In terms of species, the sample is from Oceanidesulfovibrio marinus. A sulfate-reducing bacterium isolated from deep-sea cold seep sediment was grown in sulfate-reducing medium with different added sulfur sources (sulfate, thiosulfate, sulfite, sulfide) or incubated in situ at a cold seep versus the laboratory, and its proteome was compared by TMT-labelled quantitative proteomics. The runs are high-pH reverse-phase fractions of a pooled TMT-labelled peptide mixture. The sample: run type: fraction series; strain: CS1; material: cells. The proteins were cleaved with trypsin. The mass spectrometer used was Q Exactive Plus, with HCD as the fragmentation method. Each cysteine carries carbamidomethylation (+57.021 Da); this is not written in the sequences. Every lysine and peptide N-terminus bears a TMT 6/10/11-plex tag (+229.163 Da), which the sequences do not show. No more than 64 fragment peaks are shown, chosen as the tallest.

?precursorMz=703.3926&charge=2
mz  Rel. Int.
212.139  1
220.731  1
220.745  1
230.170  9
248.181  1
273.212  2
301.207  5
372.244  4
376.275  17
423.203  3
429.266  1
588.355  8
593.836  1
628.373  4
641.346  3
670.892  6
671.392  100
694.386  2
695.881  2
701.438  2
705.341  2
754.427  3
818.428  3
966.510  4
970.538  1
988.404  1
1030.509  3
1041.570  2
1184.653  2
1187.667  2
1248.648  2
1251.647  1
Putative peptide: AAGM[Oxidation]ELPDK
How sure: very high, 99%
Chemical formula: C55[13C]8H106N12[15N]2O19S; Monoisotopic mass: 1404.7688 Da; Precursor error: +1.3 ppm; Intensity explained: 85%; Backbone bonds with an ion: 6 of 8; Protein: Tungsten ABC transporter substrate-binding protein (DQK91_04890, A0A6P1ZKL6); Position in protein: 157-165; Neutral mass: 1404.771 Da
What each peak is: y1 376.275 | y3 588.355 | y4 701.438 | b1 301.207 | b2 372.244 | b3 429.266 | b5 705.341 | b6 818.428 | b8 1030.509 | y7-CH4SO 970.538 | y8-CH4SO 1041.570 | b5-CH4SO 641.346 | b6-CH4SO 754.427 | b8-CH4SO 966.510 | a1 273.212 | p-CH4SO 2+ 671.392 | p-H2O 2+ 694.386 | cleaved tag 230.170